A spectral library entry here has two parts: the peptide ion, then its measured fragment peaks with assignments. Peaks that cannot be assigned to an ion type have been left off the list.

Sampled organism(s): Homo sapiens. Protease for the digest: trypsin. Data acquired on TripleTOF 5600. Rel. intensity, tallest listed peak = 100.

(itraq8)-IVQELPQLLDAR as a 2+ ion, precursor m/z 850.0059
BEGIN PEAKS
175.121,6 (y1)
229.130,9 (y2-NH3)
246.155,45 (y2)
390.306,12 (a1)
418.298,43 (b1)
474.265,3 (y4)
517.362,14 (b2)
774.451,13 (b4)
812.463,17 (y7)
887.554,9 (b5)
925.538,7 (y8)
1054.602,10 (y9)
1182.644,9 (y10)
1281.694,25 (y11)
1453.848,5 (b10)
1699.007,100 (precursor)
END PEAKS
Match probability: 99%

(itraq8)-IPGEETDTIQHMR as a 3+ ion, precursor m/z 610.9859
BEGIN PEAKS
102.057,10 (imm. E)
110.073,24 (imm. H)
175.119,30 (y1)
284.127,24 (int. PGE)
305.216,35 (whole tag)
306.164,14 (y2)
390.308,15 (a1)
418.296,100 (b1)
443.219,31 (y3)
554.261,10 (y4-NH3)
571.281,19 (y4)
684.371,13 (y5)
701.409,10 (b4)
900.445,13 (y7)
1001.481,11 (y8)
END PEAKS
Match probability: 99%

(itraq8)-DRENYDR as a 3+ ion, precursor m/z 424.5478
BEGIN PEAKS
136.077,31 (imm. Y)
158.091,43 (y1-NH3)
175.119,100 (y1)
288.678,12 (b2²⁺)
305.213,62 (whole tag)
420.232,52 (b1)
426.699,12 (y6²⁺)
549.262,19 (b6²⁺)
550.218,12 (y4-NH3)
567.255,20 (y4)
678.281,22 (y5-H2O)
688.368,13 (b3-NH3)
1271.630,77 (precursor)
END PEAKS
Match probability: 95%